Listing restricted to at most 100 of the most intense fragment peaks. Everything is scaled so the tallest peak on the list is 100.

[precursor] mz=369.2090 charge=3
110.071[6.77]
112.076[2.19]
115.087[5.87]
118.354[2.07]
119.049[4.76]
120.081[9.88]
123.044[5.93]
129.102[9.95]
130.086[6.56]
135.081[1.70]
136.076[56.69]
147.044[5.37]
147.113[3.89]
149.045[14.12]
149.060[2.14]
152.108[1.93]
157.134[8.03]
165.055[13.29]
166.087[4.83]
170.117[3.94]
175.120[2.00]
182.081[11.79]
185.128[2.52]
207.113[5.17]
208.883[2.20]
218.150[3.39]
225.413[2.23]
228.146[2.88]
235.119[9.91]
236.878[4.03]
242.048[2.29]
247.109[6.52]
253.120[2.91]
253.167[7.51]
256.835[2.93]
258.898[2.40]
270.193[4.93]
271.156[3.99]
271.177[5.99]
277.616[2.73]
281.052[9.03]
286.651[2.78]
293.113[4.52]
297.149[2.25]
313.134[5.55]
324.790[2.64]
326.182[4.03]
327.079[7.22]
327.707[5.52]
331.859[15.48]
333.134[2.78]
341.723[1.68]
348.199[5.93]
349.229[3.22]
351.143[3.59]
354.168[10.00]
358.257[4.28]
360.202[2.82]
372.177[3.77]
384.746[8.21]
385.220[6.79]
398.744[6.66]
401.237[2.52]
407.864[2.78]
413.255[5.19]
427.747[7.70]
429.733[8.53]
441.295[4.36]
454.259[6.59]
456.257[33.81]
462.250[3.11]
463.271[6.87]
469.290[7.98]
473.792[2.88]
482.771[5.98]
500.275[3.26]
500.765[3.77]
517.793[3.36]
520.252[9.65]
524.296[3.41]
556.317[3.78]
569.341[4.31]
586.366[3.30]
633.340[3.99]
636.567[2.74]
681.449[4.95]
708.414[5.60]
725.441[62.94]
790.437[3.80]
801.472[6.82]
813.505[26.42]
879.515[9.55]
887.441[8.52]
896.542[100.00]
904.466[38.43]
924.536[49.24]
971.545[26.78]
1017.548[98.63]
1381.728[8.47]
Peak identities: 182.081 [y1]; 517.793 [y8++]; 185.128 [b2]; 456.257 [b4]; 569.341 [b5]; 725.441 [b6]; 398.744 [b7++]; 924.536 [b8]; 293.113 [y2-NH3]; 520.252 [y4-NH3]; 633.340 [y5-NH3]; 904.466 [y7-NH3]; 1017.548 [y8-NH3]; 708.414 [b6-NH3]; 454.259 [b8-NH3++]; 157.134 [a2]; 896.542 [a8]; 228.146 [int(RA)]; 270.193 [int(LR)]; 385.220 [int(LRD)]; 469.290 [int(IRAQ)]; 136.076 [imm. Y]
Proposed peptide: ALRDIRAQY
Certainty: near certain, 99%
Modified residues: none
Precursor mass error: +1.1 ppm
Explained intensity: 55%
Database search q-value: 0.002
Precursor neutral mass: 1104.605 Da
Order not shown by the fragments: R3-D4

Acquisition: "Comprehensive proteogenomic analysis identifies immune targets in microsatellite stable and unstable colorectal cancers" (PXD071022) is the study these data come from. Sample origin: Homo sapiens. Enzyme field: none; sample not digested. The peptides were measured on Orbitrap Ascend.